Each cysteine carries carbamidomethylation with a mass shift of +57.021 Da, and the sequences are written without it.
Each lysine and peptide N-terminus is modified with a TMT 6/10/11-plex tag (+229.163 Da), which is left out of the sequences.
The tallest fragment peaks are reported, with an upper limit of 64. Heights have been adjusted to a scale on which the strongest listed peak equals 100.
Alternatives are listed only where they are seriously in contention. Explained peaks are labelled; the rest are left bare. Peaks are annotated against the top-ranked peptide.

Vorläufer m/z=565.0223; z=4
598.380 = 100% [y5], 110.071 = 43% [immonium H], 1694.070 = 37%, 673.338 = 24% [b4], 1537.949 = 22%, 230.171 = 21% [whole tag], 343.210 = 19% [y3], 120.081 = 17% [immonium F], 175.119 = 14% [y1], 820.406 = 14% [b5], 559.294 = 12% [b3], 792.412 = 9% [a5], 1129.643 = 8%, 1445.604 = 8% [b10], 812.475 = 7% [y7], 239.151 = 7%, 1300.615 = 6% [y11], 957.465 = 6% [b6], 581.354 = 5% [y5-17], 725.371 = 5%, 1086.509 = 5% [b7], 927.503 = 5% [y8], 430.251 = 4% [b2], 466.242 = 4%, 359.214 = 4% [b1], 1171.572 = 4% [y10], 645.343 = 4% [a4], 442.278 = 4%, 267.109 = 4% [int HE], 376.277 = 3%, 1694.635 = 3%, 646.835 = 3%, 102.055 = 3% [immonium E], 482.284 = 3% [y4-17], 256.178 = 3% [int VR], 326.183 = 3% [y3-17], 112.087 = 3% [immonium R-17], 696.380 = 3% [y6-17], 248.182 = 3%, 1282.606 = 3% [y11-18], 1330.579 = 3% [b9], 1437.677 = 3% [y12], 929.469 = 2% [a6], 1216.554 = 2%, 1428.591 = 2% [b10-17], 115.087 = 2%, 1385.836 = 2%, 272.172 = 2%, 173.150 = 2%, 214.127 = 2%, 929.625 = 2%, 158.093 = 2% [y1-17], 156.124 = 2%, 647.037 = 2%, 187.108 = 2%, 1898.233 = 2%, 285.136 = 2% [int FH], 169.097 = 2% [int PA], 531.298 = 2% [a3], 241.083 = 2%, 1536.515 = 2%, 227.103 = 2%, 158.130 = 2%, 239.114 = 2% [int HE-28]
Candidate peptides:
1) EAENFHEEDDVDVRPAR (99%)
Calculated monoisotopic mass: 2256.0610 Da
Precursor error: -0.4 ppm
Share of listed intensity explained: 74%
Protein match: Nexilin (NEXN, Q0ZGT2)
Observed mass: 2256.060 Da

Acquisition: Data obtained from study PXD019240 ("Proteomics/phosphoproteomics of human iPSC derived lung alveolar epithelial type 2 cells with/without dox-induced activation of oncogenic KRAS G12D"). organism=Homo sapiens. Sample conditions: strain: iPSC line with NKX2-1 GFP and SFTPC tdTomato reporters; material: iPSC-derived alveolar epithelial type 2 cells; genotype: doxycycline-inducible KRAS G12D in AAVS1; extract: whole proteome; tmt mix: doxycycline vs vehicle. For digestion, trypsin was used. Recorded on Q Exactive HF-X. Fragments with a clear isotope pattern were recalculated as singly charged ions.